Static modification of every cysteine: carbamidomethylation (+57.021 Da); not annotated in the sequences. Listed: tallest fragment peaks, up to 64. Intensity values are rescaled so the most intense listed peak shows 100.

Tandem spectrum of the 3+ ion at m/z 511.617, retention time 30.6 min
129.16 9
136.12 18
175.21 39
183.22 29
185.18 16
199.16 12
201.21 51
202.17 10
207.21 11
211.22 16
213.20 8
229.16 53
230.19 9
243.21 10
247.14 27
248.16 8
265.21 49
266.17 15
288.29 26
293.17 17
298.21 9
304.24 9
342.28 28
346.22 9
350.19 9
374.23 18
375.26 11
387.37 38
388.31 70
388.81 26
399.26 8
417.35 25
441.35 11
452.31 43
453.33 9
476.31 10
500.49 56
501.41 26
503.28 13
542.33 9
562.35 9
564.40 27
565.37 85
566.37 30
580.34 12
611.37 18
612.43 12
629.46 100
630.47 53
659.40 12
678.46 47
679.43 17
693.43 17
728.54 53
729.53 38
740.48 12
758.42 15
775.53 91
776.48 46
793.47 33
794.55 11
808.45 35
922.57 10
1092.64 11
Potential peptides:
1. VEIVTSEPLINYR | 0.99
Share of listed intensity explained: 53% | Source protein: Elongation factor 2 (fusA, A9A4F5) | Residues: 453-465 | Neutral mass: 1531.829 Da | Order not shown by the fragments: V1-E2, N11-Y12
Peak assignments:
129.16 9 unknown
136.12 18 imm Y
175.21 39 y1
183.22 29 unknown
185.18 16 unknown
199.16 12 unknown
201.21 51 a2
202.17 10 unknown
207.21 11 unknown
211.22 16 b2-H2O
213.20 8 unknown
229.16 53 b2
230.19 9 unknown
243.21 10 unknown
247.14 27 unknown
248.16 8 unknown
265.21 49 unknown
266.17 15 unknown
288.29 26 unknown
293.17 17 unknown
298.21 9 unknown
304.24 9 unknown
342.28 28 b3
346.22 9 unknown
350.19 9 unknown
374.23 18 unknown
375.26 11 unknown
387.37 38 unknown
388.31 70 y6++
388.81 26 unknown
399.26 8 unknown
417.35 25 unknown
441.35 11 b4
452.31 43 y3
453.33 9 y3 iso1
476.31 10 unknown
500.49 56 unknown
501.41 26 unknown
503.28 13 unknown
542.33 9 b5
562.35 9 unknown
564.40 27 unknown
565.37 85 y4
566.37 30 y4 iso1
580.34 12 unknown
611.37 18 b6-H2O
612.43 12 unknown
629.46 100 b6
630.47 53 b6 iso1
659.40 12 unknown
678.46 47 y5
679.43 17 y5 iso1
693.43 17 unknown
728.54 53 unknown
729.53 38 unknown
740.48 12 b7-H2O
758.42 15 b7
775.53 91 y6
776.48 46 y6 iso1
793.47 33 unknown
794.55 11 unknown
808.45 35 unknown
922.57 10 unknown
1092.64 11 y9

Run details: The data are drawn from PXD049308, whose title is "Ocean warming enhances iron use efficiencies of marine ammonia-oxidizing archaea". Species: Nitrosopumilus maritimus SCM1. The sample: strain: SCM1; material: whole cells; medium: trace metal clean medium with 1 mM ammonia. Digestion of the proteins employed trypsin. Recorded on Orbitrap Fusion. MS2 resolution: low (0.5 m/z tolerance).